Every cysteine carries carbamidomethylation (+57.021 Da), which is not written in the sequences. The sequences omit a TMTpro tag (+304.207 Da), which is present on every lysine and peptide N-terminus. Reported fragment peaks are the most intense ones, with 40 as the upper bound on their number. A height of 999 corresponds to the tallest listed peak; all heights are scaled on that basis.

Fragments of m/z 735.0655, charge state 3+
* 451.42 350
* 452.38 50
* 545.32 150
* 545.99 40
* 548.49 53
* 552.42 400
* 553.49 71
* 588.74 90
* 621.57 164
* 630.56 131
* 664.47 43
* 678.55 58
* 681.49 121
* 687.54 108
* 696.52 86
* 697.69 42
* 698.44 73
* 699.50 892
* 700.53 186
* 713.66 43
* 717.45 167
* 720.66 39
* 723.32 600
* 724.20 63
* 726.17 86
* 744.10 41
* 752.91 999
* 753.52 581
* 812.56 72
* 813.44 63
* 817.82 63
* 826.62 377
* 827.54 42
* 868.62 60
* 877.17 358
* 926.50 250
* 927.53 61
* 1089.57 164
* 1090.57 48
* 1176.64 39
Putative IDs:
  EYTDIYSTNIFTK (confidence 0.99)
PTMs: only the fixed ones
Formula: C89[13C]14H157N17[15N]4O31
Monoisotopic mass: 2202.1705 Da
Intensity explained: 77%
Order taken from the database: E1-T3, T8-N9
Labelled peaks:
451.42,y1
452.38,y1 13C
545.32,b6²⁺
552.42,y2
553.49,y2 13C
588.74,b7²⁺
630.56,b8-H2O²⁺ or y8-H2O²⁺
681.49,y3-H2O
687.54,b9-H2O²⁺ or y9-NH3²⁺
698.44,b3
699.50,y3
700.53,y3 13C
744.10,b10-H2O²⁺
752.91,b10²⁺
753.52,y10²⁺
812.56,y4
813.44,b4
826.62,b11²⁺
877.17,b12²⁺
926.50,b5
927.53,b5 13C
1089.57,b6
1090.57,b6 13C
1176.64,b7

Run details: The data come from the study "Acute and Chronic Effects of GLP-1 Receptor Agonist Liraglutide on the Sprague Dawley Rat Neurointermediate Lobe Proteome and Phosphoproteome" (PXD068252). This one is from Rattus norvegicus. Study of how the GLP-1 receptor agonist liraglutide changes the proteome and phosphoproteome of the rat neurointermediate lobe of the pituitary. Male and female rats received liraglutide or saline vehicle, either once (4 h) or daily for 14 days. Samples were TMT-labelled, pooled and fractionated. Experimental condition: material: neurointermediate lobe of pituitary; strain: Sprague Dawley; fraction: 10. Cleavage enzyme: trypsin. Peptides were fragmented with CID and the spectra were recorded on Orbitrap Fusion Lumos. Low-resolution MS/MS; allow 0.5 m/z on fragment masses.